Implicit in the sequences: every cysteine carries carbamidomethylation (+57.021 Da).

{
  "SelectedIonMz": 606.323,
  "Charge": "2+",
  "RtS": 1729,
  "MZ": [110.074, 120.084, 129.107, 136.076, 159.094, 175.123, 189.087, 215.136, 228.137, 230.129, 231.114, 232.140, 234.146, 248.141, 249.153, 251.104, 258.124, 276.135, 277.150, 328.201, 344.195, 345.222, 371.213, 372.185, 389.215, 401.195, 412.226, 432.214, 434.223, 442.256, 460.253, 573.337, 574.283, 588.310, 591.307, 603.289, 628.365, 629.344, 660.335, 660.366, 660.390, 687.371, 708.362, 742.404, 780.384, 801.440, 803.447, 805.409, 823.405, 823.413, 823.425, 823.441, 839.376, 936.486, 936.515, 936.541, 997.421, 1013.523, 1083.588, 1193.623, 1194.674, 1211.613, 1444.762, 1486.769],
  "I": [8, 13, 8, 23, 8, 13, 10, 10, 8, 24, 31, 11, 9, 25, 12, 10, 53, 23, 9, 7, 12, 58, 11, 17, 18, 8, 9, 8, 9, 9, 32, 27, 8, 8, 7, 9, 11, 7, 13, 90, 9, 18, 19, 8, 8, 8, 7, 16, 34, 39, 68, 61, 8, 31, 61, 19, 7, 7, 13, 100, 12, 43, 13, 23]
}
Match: QFIYSIDLGR
Probability correct: 99%
Calculated monoisotopic mass: 1210.6346 Da
Intensity explained: 44%
Backbone bonds with an ion: 8 of 9
Precursor neutral mass: 1210.631 Da
Order not fixed by the main ion series: G9-R10
Annotated peaks:
  660.366 y6
  823.425 y7
  936.515 y8
  345.222 y3
  258.124 b2-H2O
  460.253 y4
  573.337 y5
  248.141 a2
  136.076 immonium Y
  276.135 b2
  389.215 b3
  372.185 b3-NH3
  805.409 y7-H2O
  1083.588 y9
  120.084 immonium F
  371.213 b3-H2O
  232.140 y2
  251.104 internal YS
  412.226 y7^2
  328.201 y3-NH3

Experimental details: The biological material was derived from Taenia hydatigena. The proteins underwent trypsin digestion. Acquired on TripleTOF 5600.